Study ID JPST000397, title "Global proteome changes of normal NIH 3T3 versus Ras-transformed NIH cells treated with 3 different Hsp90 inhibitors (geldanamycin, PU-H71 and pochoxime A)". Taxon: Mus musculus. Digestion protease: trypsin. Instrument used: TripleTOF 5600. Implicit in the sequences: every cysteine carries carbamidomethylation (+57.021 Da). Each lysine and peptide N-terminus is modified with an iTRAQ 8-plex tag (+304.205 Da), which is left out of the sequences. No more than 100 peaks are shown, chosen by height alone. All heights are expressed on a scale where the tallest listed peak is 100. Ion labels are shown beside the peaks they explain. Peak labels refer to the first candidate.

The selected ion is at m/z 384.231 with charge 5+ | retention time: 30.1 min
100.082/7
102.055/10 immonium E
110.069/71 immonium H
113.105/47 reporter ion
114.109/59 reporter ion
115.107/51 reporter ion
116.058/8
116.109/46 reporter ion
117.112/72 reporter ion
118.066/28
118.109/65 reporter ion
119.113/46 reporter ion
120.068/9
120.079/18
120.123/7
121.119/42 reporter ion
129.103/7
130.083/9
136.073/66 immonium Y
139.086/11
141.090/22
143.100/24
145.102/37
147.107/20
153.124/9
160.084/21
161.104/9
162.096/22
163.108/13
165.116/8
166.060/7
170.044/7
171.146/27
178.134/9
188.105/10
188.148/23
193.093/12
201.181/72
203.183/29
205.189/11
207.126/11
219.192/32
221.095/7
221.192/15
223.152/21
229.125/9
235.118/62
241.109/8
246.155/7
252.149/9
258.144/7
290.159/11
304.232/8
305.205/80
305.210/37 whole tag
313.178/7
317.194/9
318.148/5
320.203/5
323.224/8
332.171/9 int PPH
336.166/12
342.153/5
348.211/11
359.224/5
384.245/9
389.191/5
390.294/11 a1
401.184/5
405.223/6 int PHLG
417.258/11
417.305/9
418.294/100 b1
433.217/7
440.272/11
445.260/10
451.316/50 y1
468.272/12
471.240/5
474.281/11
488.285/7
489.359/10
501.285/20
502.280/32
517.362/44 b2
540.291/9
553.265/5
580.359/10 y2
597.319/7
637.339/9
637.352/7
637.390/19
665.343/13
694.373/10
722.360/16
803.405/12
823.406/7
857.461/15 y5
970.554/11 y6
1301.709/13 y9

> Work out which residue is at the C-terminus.
K (lysine).

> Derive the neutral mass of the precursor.
Multiplying (m/z − 1.00728) by 5 gives a neutral mass of 1916.119 Da.

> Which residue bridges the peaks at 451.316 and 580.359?
The interval measures 129.043 and matches glutamate (E), residue mass 129.043.

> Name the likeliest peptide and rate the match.
#1 IVVPPHLGYGEK (0.99)

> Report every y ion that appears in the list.
y1, y2, y5, y6 and y9.

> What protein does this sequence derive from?
Peptidyl-prolyl cis-trans isomerase FKBP9 (Fkbp9, Q9Z247), residues 333 to 344.